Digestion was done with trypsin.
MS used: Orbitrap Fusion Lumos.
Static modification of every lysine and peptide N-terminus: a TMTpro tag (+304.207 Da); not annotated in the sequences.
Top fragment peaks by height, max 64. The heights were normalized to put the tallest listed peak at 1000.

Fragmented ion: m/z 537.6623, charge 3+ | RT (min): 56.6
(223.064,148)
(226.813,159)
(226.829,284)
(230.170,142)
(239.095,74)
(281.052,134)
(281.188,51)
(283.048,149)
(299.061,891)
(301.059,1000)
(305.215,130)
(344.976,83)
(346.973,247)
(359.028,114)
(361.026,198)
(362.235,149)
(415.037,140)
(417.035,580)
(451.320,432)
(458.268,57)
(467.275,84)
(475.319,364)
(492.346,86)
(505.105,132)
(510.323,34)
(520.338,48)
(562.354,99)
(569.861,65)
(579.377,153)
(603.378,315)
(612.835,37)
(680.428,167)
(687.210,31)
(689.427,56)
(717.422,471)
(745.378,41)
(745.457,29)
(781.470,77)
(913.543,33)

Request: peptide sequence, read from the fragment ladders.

Charge 3+ and m/z 537.6623 put the neutral mass of the precursor at 1609.965 Da.

y fragments, read from the C-terminus, starting with one water and one proton (19.018):
y1 451.320: +432.302 = K(+304.21)
y2 579.377: +128.057 = Q
y3 680.428: +101.051 = T
y4 781.470: +101.042 = T
How far from the last y ion to MH+? 829.50 = a gap of unknown composition

b ions read from the N-terminal end; the starting point is a proton (1.007):
b1 362.235: +361.228 = G with the terminal +304.21
b2 475.319: +113.084 = L/I
b3 603.378: +128.059 = Q
b4 717.422: +114.044 = N

From b 717.422, y 781.470 and the neutral mass: 113.09 = L/I

The matching peptide is GLQNLTTQK; 1609.965 Da is its calculated mass. Caveat: nothing in these steps tells L from I.

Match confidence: 0.99
Annotated peaks: whole tag at 305.215, b1 at 362.235, y1 at 451.320, b2 at 475.319, y2-NH3 at 562.354, y2 at 579.377, b3 at 603.378, y3 at 680.428, a4 at 689.427, b4 at 717.422, y4 at 781.470, b6-H2O at 913.543